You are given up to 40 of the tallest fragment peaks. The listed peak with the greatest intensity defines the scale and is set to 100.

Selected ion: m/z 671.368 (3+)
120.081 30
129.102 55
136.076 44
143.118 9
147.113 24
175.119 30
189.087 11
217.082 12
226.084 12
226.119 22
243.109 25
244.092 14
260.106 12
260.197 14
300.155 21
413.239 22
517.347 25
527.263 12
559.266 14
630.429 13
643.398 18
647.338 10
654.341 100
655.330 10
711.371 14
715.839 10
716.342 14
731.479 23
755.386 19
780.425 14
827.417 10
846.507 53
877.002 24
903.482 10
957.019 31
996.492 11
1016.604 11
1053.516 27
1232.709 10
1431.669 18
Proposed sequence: VC[Carbamidomethyl]GRPPITDGIDTLTLKR (0.99)
Backbone bonds with an ion: 10 of 17
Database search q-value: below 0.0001
Protein match: Beta-2-glycoprotein 1 (LOC127354283, A0A8C4HII0)
Position in protein: 24-41
Species: Dicentrarchus labrax
Residues the ladder does not order: G3-I7, T8-D9, T15-K17
Fragment annotation:
175.12,y1
260.11,b2
517.35,y4
527.26,b10 2+
630.43,y5
731.48,y6
780.43,b7
846.51,y7
877.00,y16 2+
957.02,y17 2+
996.49,b9
1016.60,y9
1053.52,b10

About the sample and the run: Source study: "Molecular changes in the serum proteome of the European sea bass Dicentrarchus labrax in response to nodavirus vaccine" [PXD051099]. The sample originates from Dicentrarchus labrax. Experimental condition: material: blood serum. Proteins were subjected to digestion with trypsin. Instrument: Orbitrap Exploris 480.